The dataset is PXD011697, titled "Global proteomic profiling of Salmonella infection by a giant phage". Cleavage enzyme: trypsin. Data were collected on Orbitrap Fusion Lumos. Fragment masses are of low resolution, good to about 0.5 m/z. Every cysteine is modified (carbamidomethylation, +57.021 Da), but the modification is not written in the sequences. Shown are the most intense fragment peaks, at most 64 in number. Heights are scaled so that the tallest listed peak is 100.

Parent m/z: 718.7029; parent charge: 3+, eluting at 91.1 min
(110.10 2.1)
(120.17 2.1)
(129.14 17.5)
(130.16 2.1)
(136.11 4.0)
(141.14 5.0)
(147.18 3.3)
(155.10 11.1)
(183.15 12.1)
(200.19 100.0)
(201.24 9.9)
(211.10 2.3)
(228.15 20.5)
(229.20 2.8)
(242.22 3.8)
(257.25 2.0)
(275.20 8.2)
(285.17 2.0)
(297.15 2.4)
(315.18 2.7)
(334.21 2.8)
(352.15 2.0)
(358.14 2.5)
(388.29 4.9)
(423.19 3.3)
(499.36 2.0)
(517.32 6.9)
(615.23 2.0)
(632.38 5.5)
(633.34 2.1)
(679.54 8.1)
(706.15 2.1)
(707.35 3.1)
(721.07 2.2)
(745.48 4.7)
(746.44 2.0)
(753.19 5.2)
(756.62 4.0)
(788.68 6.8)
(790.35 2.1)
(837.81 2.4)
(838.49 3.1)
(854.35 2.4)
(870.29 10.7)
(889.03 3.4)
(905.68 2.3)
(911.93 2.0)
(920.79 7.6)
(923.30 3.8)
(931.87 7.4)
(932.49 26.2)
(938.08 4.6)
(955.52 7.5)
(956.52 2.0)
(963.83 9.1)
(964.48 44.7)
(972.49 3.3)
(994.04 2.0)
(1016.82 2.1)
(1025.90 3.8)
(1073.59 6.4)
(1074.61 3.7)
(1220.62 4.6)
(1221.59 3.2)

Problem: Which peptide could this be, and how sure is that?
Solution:
1) NISTYAM(ox)HFTNLLDELKK, very high, 99%

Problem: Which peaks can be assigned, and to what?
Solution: immonium H 110.10; immonium F 120.17; y1-H2O 129.14; immonium Y 136.11; y1 147.18; a2 200.19; b2-NH3 211.10; b2 228.15; y2-H2O 257.25; y2 275.20; b3-H2O 297.15; b3 315.18; y3 388.29; y4-H2O 499.36; y4 517.32; y5 632.38; y11++ 679.54; y6 745.48; y6 M+1 746.44; y14++ 870.29; y16++ 964.48; y8 972.49; y9 1073.59; y9 M+1 1074.61; y10 1220.62; y10 M+1 1221.59

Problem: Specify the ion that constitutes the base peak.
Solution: At m/z 200.19: a2, corresponding to the first 2 residues (NI), charge 1+, minus CO.

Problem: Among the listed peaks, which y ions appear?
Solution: y1, y2, y3, y4, y5, y6, y8, y9, y10, y11, y14 and y16.

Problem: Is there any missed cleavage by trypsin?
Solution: 1 found, after K17.